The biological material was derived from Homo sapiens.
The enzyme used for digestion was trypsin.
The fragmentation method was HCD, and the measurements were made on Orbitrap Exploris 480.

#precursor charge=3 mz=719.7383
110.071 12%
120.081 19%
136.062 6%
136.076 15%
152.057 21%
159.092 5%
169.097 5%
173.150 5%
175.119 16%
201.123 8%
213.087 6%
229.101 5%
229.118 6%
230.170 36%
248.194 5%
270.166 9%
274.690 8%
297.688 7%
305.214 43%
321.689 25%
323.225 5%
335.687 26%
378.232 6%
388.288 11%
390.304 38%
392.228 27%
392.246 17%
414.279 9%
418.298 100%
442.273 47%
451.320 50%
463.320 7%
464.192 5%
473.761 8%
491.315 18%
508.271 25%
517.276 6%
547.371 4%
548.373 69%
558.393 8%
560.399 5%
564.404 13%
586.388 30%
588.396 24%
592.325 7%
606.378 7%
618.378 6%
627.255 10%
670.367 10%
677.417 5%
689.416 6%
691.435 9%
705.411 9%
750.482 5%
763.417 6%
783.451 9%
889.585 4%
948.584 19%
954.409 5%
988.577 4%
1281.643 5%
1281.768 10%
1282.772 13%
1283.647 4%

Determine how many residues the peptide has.
Number of residues: 13.

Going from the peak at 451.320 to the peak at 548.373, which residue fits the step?
The observed gap, 97.053, agrees with the residue mass of proline (P), 97.053.

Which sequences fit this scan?
[TMTpro]-HPMLYSFQTSLPK[TMTpro] (99%)

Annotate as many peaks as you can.
imm(H) 110.07; imm(F) 120.08; imm(Y) 136.08; b2(2+) 270.17; y2(2+) 274.69; whole tag 305.21; b3(2+) 335.69; b4(2+) 392.23; a1 414.28; b1 442.27; y1 451.32; b5(2+) 473.76; b6-18(2+) 508.27; b6(2+) 517.28; y2 548.37; b3 670.37; b4 783.45
Further peaks fit a co-eluting peptide: [TMTpro]-SVPTWLK[TMTpro]/2 at m/z 719.95, with b2 491.32; y2 564.40; b4 689.42; y3 750.48; y5 948.58; b6 988.58